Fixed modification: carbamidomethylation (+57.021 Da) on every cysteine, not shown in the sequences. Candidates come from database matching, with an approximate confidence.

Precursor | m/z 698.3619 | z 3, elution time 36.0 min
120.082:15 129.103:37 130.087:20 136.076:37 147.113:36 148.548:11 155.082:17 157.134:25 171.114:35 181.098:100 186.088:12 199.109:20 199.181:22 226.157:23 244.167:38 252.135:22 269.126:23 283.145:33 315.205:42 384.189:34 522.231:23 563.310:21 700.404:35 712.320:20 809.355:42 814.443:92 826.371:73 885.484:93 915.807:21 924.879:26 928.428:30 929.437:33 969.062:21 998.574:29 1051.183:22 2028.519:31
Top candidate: TPNASSPGNPTALANGTVQAPK, 0.99
Modifications: none
Chemical formula: C88H145N27O32
Matched intensity: 68%
Cleavages seen: 11 of 21
Source protein: Lysophospholipid acyltransferase LPCAT4 (LPCAT4, Q643R3)
Protein positions: 499-520
Order not fixed by the main ion series: T1-P2, N3-A4, S5-G8, P10-A12, G16-Q19
Ions assigned: 181.098 is b2-18; 885.484 is y9; 814.443 is y8; 826.371 is b9; 809.355 is b9-17; 315.205 is y3; 244.167 is y2; 129.103 is y1-18; 147.113 is y1; 171.114 is a2; 700.404 is y7; 384.189 is b4; 998.574 is y10; 226.157 is y2-18; 269.126 is internal-PGN; 130.087 is y1-17; 199.109 is b2; 712.320 is b8; 155.082 is internal-PG; 186.088 is internal-NA

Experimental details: Origin (species): Homo sapiens. Fragmentation: HCD.